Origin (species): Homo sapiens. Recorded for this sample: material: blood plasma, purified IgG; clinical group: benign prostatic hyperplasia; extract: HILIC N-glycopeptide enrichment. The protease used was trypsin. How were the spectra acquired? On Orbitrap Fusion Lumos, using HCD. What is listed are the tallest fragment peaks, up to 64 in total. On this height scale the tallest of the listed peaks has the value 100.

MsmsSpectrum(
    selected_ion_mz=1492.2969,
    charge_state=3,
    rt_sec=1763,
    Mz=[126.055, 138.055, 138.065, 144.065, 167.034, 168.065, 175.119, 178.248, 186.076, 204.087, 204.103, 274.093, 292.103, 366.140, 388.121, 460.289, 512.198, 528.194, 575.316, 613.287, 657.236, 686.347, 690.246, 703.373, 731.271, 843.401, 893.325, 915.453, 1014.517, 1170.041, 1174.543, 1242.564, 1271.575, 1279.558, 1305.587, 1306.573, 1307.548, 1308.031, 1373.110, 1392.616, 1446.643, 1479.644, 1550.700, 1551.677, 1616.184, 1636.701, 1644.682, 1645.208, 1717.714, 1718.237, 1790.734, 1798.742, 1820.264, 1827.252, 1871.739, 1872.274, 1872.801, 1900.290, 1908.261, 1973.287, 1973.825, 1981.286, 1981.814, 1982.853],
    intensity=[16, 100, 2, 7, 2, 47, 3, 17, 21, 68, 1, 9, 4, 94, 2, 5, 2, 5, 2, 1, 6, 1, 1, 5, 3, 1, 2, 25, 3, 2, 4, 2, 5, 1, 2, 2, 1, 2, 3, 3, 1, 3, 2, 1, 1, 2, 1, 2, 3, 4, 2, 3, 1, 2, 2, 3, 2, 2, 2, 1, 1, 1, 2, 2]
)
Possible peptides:
1) GLTFQQNASSMC(+57.02)VPDQDTAIR plus an N-glycan near 2134 Da; its composition is open, taking the precursor as the M+2 isotope peak (90%)
Assigned peaks: 175.12 is y1 | 460.29 is y4 | 575.32 is y5 | 703.37 is y6 | 915.45 is y8 | 1014.52 is y9 | 1174.54 is y10 | 1305.59 is y11 | 1392.62 is y12 | 1479.64 is y13 | 1550.70 is y14 | 1636.70 is b15 | 686.35 is y6-NH3 | 843.40 is b8-NH3 | 1307.55 is b12-H2O | 138.06 is oxonium HexNAc fragment | 144.07 is oxonium HexNAc fragment | 168.07 is oxonium HexNAc-2H2O | 186.08 is oxonium HexNAc-H2O | 204.09 is oxonium HexNAc | 366.14 is oxonium HexHexNAc | 512.20 is oxonium HexHexNAcFuc | 528.19 is oxonium Hex2HexNAc | 1170.04 is Y0²⁺ | 1271.58 is Y1²⁺ | 1373.11 is Y2²⁺ | 1616.18 is Y5²⁺